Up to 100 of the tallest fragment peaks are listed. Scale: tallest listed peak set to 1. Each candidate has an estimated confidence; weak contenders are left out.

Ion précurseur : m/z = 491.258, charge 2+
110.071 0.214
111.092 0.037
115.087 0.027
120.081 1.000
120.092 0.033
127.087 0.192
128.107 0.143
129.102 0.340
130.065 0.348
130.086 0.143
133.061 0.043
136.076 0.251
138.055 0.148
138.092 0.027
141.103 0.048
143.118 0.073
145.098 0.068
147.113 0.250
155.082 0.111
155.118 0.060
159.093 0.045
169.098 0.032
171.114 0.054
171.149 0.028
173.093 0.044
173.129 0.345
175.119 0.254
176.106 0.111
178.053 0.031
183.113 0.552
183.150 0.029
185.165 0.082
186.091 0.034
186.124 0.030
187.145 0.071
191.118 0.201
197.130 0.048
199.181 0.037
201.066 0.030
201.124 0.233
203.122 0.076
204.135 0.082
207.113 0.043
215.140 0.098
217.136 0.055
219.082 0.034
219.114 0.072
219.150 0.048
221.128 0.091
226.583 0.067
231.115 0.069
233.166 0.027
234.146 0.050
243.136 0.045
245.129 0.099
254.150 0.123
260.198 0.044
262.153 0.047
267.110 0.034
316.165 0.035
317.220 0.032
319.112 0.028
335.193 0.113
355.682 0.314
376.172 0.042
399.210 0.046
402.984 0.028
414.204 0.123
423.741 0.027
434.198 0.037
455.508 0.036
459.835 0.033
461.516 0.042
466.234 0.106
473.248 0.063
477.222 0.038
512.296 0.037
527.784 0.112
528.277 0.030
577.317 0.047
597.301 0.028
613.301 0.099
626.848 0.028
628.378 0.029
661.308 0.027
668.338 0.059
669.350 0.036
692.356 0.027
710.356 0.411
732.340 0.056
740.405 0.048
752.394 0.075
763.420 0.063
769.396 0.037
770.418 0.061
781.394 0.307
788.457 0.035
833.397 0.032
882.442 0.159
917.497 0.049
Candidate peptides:
1. VTAPFMTSK	99%
Mods: none
Bonds covered: 8 of 8
What each peak is:
  120.081 imm F
  129.102 y1-H2O
  130.086 y1-NH3
  141.103 AP-CO internal
  145.098 TA-CO internal
  147.113 y1
  155.082 TA-H2O internal
  169.098 AP internal
  173.093 TA internal
  173.129 a2
  183.113 b2-H2O
  201.124 b2
  217.136 PF-CO internal
  234.146 y2
  245.129 PF internal
  254.150 b3-H2O
  316.165 APF internal
  335.193 y3
  355.682 y6(2+)
  376.172 PFM internal
  466.234 y4
  613.301 y5
  710.356 y6
  781.394 y7
  882.442 y8

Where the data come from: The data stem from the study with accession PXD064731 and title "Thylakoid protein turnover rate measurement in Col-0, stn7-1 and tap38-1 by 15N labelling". The sample was prepared from Arabidopsis thaliana. The study asks how state transitions affect thylakoid protein turnover in Arabidopsis. In vivo 15N labelling was used to measure turnover rates in wild type Col-0 and in stn7-1 and tap38-1 knockout mutants, which are locked in State I and State II respectively. Only two wild-type runs, at labelling time points T0 and T1, are present here. The sample: strain: Col-0; genotype: wild type; treatment: 15N metabolic labelling. The proteins underwent trypsin digestion. Peptides were fragmented with HCD and the spectra were recorded on Orbitrap Exploris 240.